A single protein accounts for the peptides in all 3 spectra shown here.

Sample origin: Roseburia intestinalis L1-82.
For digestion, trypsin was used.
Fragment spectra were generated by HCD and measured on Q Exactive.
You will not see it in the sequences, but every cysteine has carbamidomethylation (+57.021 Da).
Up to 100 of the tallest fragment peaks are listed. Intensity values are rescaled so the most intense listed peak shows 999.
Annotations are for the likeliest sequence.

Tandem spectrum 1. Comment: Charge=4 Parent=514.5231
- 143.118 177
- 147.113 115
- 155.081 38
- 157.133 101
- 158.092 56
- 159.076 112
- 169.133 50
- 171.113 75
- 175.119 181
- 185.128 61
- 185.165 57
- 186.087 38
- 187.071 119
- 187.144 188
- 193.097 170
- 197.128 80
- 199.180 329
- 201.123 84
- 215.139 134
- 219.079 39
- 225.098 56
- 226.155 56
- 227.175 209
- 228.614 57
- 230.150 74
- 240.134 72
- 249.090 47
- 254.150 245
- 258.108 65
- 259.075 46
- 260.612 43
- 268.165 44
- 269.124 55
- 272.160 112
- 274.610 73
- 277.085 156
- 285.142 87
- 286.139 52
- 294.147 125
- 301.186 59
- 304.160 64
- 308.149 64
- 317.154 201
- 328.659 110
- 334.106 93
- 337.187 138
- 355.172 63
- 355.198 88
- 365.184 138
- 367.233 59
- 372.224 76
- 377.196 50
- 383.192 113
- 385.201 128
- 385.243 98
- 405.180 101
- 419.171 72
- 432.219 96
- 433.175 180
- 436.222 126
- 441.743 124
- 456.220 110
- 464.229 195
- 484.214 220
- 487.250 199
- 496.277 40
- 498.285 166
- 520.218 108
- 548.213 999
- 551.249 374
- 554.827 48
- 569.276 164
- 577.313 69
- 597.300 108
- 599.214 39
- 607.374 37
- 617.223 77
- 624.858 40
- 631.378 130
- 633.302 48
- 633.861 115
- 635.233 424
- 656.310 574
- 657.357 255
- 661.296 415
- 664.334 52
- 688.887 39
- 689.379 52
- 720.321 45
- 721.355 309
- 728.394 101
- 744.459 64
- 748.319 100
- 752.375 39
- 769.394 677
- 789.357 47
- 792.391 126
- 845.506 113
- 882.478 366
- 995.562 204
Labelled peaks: 175.119: y1, 304.160: y2, 432.219: y3, 569.276: y4, 285.142: y4++, 656.310: y5, 328.659: y5++, 769.394: y6, 385.201: y6++, 882.478: y7, 441.743: y7++, 995.562: y8, 498.285: y8++, 554.827: y9++, 633.861: y11++, 419.171: b3, 548.213: b4, 274.610: b4++, 661.296: b5, 789.357: b6, 158.092: y1-NH3, 624.858: y11-H2O++, 688.887: y12-H2O++, 689.379: y12-NH3++, 355.172: b3-CH4SO, 484.214: b4-CH4SO, 597.300: b5-CH4SO, 520.218: a4, 633.302: a5, 254.150: int(GTI-H2O), 272.160: int(GTI), 385.243: int(GTIL)
Rank 1: M[Oxidation]RDEIQGTILIISHQER
Est. probability: 0.99
Not ruled out: none in contention
Likely also present: M[Oxidation]EGVSDIAGIDAAM[Oxidation]K, 3+, precursor 513.91. Ions: 147.113: y1, 277.085: b2, 294.147: y2, 334.106: b3, 365.184: y3, 433.175: b4, 436.222: y4, 551.249: y5, 635.233: b6, 664.334: y6, 721.355: y7, 748.319: b7, 792.391: y8

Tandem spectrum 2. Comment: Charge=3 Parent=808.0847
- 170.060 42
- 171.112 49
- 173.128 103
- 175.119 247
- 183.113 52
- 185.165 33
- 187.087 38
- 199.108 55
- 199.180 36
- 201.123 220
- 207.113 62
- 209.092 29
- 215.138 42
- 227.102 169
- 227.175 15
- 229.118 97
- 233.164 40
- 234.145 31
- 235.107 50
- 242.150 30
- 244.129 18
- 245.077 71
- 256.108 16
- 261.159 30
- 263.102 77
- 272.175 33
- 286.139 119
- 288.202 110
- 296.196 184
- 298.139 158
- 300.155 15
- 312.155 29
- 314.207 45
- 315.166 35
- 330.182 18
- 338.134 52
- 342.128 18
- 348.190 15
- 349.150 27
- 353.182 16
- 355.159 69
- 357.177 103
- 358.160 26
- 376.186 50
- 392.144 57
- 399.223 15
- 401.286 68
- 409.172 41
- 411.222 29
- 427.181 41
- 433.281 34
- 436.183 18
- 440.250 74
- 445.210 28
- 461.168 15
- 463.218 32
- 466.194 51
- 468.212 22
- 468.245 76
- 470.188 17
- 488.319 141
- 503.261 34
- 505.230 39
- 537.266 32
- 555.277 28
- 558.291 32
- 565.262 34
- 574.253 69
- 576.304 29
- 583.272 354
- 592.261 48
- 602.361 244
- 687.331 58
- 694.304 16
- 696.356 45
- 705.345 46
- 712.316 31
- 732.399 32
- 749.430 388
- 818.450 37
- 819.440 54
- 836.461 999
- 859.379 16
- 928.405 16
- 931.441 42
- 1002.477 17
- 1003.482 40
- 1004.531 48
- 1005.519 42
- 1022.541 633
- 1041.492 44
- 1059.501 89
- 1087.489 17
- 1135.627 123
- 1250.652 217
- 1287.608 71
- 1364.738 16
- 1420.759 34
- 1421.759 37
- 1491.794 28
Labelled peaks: 175.119: y1, 288.202: y2, 401.286: y3, 488.319: y4, 602.361: y5, 749.430: y6, 836.461: y7, 1022.541: y8, 1135.627: y9, 1250.652: y10, 1420.759: y12, 1491.794: y13, 201.123: b2, 314.207: b3, 576.304: b5, 705.345: b6, 931.441: b8, 1002.477: b9, 1059.501: b10, 1287.608: b12, 732.399: y6-NH3, 818.450: y7-H2O, 819.440: y7-NH3, 1004.531: y8-H2O, 1005.519: y8-NH3, 503.261: y8-NH3++, 183.113: b2-H2O, 296.196: b3-H2O, 558.291: b5-H2O, 687.331: b6-H2O, 1041.492: b10-H2O, 173.128: a2, 171.112: int(GI), 199.108: int(EP-CO), 199.180: int(LI-CO), 207.113: int(SF-CO), 209.092: int(EP-H2O), 227.102: int(EP), 227.175: int(LI), 229.118: int(ID), 233.164: int(IF-CO), 235.107: int(SF), 242.150: int(AGI), 245.077: int(DE), 261.159: int(IF), 263.102: int(FD), 286.139: int(GID), 298.139: int(PEA), 315.166: int(NSL), 330.182: int(SIF-H2O), 342.128: int(DEP), 348.190: int(SIF), 349.150: int(SFN), 355.159: int(PEAG), 357.177: int(AGID), 376.186: int(IFD), 392.144: int(FDE), 399.223: int(GIDL), 427.181: int(EPEA), 436.183: int(SFNS), 463.218: int(SIFD), 468.245: int(PEAGI), 505.230: int(IFDE), 583.272: int(PEAGID), 1421.759: y12 iso1
Rank 1: LSIFDEPEAGIDLWSFNSLIR
Est. probability: 0.99
Not ruled out: none in contention

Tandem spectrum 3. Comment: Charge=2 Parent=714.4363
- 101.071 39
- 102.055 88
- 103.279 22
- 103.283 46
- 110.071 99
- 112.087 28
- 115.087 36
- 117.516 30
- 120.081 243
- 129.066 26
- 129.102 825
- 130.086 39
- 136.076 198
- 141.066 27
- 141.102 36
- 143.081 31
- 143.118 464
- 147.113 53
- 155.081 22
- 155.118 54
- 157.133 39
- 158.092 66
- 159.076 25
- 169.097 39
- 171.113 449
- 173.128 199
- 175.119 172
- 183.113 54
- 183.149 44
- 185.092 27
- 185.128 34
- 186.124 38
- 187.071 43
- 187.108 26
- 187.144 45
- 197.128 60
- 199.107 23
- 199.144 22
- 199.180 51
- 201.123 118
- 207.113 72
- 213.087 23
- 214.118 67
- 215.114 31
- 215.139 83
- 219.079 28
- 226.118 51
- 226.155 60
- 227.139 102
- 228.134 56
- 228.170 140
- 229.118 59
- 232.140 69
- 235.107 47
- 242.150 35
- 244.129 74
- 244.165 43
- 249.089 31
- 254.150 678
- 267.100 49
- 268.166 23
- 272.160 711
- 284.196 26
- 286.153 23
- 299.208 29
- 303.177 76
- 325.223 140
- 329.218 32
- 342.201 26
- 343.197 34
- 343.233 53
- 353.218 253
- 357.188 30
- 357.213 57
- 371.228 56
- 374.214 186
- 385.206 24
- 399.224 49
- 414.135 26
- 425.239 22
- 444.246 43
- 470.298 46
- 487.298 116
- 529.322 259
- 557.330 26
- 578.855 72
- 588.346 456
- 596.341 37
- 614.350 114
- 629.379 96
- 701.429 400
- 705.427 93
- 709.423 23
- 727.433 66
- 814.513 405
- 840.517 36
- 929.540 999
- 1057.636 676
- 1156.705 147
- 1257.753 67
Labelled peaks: 175.119: y1, 232.140: y2, 303.177: y3, 374.214: y4, 487.298: y5, 588.346: y6, 701.429: y7, 814.513: y8, 929.540: y9, 1057.636: y10, 529.322: y10++, 1156.705: y11, 578.855: y11++, 1257.753: y12, 629.379: y12++, 171.113: b2, 272.160: b3, 371.228: b4, 614.350: b6, 727.433: b7, 840.517: b8, 158.092: y1-NH3, 215.114: y2-NH3, 286.153: y3-NH3, 357.188: y4-NH3, 254.150: b3-H2O, 353.218: b4-H2O, 596.341: b6-H2O, 709.423: b7-H2O, 143.118: a2, 244.165: a3, 343.233: a4, 705.427: precursor-H2O++, 101.071: int(AG-CO), 115.087: int(AA-CO), 129.066: int(AG), 143.081: int(AA), 157.133: int(IA-CO), 173.128: int(TV-CO), 183.113: int(TV-H2O), 185.128: int(IA), 187.144: int(LT-CO), 197.128: int(LT-H2O), 201.123: int(TV), 215.139: int(LT), 228.170: int(VK), 229.118: int(DL), 244.129: int(KD), 329.218: int(TVK), 342.201: int(DLI), 343.197: int(VKD), 357.213: int(KDL), 444.246: int(TVKD), 470.298: int(KDLI), 112.087: imm. R-NH3
Rank 1: GLTVKDLITIAAGR
Est. probability: 0.99
Not ruled out: none in contention

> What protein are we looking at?
Lipopolysaccharide export system ATP-binding protein LptB (lptB_1, C7GG34).

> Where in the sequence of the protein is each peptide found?
GLTVKDLITIAAGR (93-106), LSIFDEPEAGIDLWSFNSLIR (156-176), MRDEIQGTILIISHQER (181-197).

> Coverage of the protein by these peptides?
Residue count: 52 covered of 240 total (22%).